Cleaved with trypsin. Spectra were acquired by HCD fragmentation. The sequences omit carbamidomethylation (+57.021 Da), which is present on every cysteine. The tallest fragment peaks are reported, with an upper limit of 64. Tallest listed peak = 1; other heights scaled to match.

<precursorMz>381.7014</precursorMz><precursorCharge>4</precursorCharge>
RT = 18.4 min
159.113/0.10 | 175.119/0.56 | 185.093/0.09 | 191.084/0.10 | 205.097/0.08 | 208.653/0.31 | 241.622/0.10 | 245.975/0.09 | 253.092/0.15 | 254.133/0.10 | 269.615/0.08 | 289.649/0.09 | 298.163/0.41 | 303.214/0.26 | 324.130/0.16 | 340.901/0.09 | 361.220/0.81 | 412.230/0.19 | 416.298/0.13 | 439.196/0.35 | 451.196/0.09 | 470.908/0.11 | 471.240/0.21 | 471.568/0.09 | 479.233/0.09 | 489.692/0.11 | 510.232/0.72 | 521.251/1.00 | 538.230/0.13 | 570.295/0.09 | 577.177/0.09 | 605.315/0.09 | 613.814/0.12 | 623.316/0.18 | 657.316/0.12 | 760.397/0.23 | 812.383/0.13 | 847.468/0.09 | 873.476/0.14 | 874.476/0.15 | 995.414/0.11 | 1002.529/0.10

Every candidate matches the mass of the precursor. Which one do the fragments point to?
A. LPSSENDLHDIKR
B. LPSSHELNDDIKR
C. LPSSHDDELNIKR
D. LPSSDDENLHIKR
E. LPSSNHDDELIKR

Option B. Matched ions (b and y): 8 for A, 12 for B, 9 for C, 8 for D and 9 for E.

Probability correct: 99%
Matched peaks: {"175.119": "y1", "208.653": "y3^2", "254.133": "y6^3", "303.214": "y2", "416.298": "y3", "470.908": "y12^3", "538.230": "internal PSSHE", "570.295": "y9^2", "613.814": "y10^2", "657.316": "y11^2", "760.397": "y6", "873.476": "y7", "874.476": "y7+i", "1002.529": "y8"}
Apparently also in the isolation window: SVHDALCSVR (3+, m/z 381.86): y3 361.220, b4 439.196, b5 510.232, y4 521.251, b6 623.316